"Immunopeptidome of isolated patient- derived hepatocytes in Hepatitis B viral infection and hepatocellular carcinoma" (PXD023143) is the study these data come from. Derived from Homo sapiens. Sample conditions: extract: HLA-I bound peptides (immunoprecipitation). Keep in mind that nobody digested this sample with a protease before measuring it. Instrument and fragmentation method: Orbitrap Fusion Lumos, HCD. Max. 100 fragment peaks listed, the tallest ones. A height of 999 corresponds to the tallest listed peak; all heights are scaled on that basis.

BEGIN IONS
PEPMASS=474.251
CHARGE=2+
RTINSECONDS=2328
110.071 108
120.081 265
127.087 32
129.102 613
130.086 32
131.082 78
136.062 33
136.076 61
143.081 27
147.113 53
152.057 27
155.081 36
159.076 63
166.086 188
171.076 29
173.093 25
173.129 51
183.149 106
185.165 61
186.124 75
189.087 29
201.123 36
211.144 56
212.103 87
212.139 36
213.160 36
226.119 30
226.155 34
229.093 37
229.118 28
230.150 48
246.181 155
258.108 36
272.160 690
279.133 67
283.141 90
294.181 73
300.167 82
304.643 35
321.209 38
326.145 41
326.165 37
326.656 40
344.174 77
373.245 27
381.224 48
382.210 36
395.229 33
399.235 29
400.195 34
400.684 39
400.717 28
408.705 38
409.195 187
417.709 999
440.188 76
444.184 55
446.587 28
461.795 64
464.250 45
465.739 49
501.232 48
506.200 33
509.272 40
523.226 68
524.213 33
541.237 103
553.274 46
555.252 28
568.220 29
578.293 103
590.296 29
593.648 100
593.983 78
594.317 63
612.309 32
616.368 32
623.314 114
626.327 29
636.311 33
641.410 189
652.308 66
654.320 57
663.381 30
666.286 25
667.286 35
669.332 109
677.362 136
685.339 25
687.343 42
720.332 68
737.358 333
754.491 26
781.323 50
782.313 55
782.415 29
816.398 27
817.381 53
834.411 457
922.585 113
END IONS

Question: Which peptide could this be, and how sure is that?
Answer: LPNNNTKF (firm, 99%)

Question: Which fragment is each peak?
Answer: 120.081 is imm(F), 166.086 is y1, 183.149 is a2, 211.144 is b2, 294.181 is y2, 326.145 is int(PNN), 395.229 is y3, 408.705 is y7-H2O++, 409.195 is y7-NH3++, 417.709 is y7++, 440.188 is int(PNNN), 444.184 is int(NNNT), 465.739 is parent-NH3++, 509.272 is y4, 541.237 is int(PNNNT), 553.274 is b5, 623.314 is y5, 626.327 is a6, 636.311 is b6-H2O, 654.320 is b6, 669.332 is int(PNNNTK), 720.332 is y6-NH3, 737.358 is y6, 782.415 is b7, 816.398 is y7-H2O, 817.381 is y7-NH3, 834.411 is y7

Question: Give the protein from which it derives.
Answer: Carbamoyl-phosphate synthase [ammonia], mitochondrial (CPS1, P31327), residues 1438 to 1445.

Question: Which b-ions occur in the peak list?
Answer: b2, b5, b6 and b7.

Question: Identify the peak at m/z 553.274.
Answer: The ion b5 accounts for m/z 553.274: the first 5 residues (LPNNN), charge 1+.